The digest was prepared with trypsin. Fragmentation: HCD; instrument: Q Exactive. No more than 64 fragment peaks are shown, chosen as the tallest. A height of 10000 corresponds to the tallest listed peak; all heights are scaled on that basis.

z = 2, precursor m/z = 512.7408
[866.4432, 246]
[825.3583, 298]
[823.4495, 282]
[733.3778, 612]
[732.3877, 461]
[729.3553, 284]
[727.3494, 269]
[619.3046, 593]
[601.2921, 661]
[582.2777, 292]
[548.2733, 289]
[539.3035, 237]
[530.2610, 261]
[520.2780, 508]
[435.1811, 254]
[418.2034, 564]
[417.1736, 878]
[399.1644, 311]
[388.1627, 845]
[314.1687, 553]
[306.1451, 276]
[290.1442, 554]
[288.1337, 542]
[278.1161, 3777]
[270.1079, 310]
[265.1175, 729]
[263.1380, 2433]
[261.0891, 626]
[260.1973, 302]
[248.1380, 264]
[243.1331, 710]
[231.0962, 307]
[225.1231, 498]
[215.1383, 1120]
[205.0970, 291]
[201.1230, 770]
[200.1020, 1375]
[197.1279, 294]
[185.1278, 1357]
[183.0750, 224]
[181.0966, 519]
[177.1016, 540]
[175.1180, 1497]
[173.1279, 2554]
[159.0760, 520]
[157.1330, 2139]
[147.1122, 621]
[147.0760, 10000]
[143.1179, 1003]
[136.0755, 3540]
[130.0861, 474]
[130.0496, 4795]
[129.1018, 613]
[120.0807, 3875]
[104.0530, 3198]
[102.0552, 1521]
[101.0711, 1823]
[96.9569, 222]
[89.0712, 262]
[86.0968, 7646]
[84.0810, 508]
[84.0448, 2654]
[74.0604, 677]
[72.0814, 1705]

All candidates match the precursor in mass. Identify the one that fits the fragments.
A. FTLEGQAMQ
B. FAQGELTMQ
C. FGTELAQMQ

C, which is FGTELAQMQ. The counts of b and y ions that match are 3 for A, 2 for B and 7 for C.

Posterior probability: 99%
Ion assignments: 147.0760 y1, 278.1161 y2, 205.0970 b2, 306.1451 b3, 435.1811 b4, 548.2733 b5, 619.3046 b6, 130.0496 y1-NH3, 261.0891 y2-NH3, 388.1627 y3-H2O, 288.1337 b3-H2O, 417.1736 b4-H2O, 530.2610 b5-H2O, 601.2921 b6-H2O, 729.3553 b7-H2O, 177.1016 a2, 520.2780 a5, 157.1330 internal LA-CO, 159.0760 internal GT, 185.1278 internal LA, 200.1020 internal AQ, 215.1383 internal EL-CO, 225.1231 internal EL-H2O, 231.0962 internal TE, 243.1331 internal EL, 314.1687 internal ELA, 74.0604 immonium T, 84.0448 immonium E-H2O, 86.0968 immonium L/I, 101.0711 immonium Q, 102.0552 immonium E, 104.0530 immonium M, 120.0807 immonium F